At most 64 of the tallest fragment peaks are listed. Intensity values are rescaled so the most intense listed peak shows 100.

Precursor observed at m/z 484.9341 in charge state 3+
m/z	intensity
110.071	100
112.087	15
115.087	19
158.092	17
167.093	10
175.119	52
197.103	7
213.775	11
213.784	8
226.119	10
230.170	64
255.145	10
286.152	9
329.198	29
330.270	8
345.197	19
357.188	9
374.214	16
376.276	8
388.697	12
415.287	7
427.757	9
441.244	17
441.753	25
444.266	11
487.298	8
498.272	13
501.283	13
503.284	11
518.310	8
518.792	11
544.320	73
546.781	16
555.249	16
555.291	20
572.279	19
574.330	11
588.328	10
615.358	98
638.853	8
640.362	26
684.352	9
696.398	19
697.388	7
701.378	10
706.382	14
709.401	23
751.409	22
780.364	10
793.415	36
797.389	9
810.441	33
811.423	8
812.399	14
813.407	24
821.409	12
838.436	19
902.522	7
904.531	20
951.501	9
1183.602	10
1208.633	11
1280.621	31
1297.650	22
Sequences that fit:
  NGDK(tmt)GHAGLAGAR, 99%
Modified residues: a TMT 6/10/11-plex tag on K4; Theoretical neutral mass: 1451.7796 Da; Explained intensity: 44%; Bond coverage: 6 of 12; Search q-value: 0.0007; Neutral mass: 1451.780 Da
Peak identities: [(175.119, "y1"), (374.214, "y4"), (487.298, "y5"), (544.320, "y6"), (615.358, "y7"), (701.378, "b5"), (838.436, "b6"), (158.092, "y1-NH3"), (286.152, "y3-NH3"), (357.188, "y4-NH3"), (684.352, "b5-NH3"), (821.409, "b6-NH3"), (810.441, "a6"), (110.071, "imm. H"), (112.087, "imm. R-NH3"), (230.170, "cleaved tag")]

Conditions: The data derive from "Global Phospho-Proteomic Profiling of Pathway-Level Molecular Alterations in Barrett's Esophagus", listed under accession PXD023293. The sample is from Homo sapiens. Sample conditions: material: esophageal biopsy; multiplexed: Barrett's esophagus, paired adjacent normal and non-Barrett's control biopsies. The enzyme used for digestion was trypsin. What were the spectra measured on? Q Exactive HF-X. Fragment m/z values are singly charged equivalents where a charge could be assigned, and as recorded otherwise.